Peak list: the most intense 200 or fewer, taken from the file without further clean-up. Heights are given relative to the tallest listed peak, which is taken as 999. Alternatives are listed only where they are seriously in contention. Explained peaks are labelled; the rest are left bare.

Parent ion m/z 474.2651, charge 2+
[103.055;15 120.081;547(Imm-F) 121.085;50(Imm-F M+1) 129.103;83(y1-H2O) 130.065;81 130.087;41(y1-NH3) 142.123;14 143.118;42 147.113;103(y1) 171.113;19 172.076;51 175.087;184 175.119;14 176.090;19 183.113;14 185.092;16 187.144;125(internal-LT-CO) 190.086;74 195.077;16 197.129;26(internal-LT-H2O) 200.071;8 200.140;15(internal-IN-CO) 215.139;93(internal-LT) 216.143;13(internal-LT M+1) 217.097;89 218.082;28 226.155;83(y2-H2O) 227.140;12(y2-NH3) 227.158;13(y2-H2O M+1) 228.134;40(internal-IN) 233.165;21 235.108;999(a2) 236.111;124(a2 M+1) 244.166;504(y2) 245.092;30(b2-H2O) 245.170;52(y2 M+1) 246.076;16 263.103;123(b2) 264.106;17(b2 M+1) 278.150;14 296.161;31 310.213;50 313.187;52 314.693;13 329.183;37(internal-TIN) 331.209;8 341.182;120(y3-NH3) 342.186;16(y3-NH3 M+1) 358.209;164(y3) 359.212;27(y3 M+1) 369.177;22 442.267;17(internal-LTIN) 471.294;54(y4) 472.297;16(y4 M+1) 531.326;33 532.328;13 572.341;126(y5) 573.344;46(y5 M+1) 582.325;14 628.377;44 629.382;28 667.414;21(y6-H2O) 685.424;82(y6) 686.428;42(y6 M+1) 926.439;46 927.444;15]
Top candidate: DFLTINPK
Assignment confidence: secure, 99%
Modifications: none
Precursor error: +3.4 ppm
Explained intensity: 78%
Cleavages seen: 6 of 7
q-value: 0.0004
Measured neutral mass: 946.516 Da
Stretches of unproven order: D1-F2

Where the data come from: The proteins underwent trypsin digestion. Tandem mass spectra were obtained on Q Exactive.